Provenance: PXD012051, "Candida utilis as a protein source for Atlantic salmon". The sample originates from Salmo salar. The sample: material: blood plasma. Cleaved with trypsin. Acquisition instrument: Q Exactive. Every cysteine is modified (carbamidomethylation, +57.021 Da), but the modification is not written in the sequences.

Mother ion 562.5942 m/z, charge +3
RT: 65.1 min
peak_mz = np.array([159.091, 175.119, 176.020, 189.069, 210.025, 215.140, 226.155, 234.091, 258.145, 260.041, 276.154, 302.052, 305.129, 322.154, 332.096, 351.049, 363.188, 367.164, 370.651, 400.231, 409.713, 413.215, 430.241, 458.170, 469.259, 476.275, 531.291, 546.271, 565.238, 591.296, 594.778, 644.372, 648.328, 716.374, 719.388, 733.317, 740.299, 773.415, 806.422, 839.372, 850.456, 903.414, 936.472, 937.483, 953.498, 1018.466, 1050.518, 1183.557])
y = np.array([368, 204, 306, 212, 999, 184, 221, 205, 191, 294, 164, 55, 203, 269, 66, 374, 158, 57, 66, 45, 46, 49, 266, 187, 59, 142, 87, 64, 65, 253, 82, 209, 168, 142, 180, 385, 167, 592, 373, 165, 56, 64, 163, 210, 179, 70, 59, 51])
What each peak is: 276.15 -> y2 +EK | 363.19 -> y3 +S | 476.28 -> y4 +L | 591.30 -> y5 +D | 719.39 -> y6 +K | 806.42 -> y7 +S | 953.50 -> y8 +F | 648.33 -> y11²⁺ +LDN | 258.15 -> y2-H2O | 936.47 -> y8-NH3 | 1050.52 -> y9-NH3 | 234.09 -> a2
Interpretation: CTELDNFSKDLSEK 99%
Calculated monoisotopic mass: 1684.7614 Da
Precursor mass error: -0.4 ppm
Intensity explained: 24%
Cleavages seen: 8 of 13
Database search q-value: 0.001
Protein's organism: Salmo salar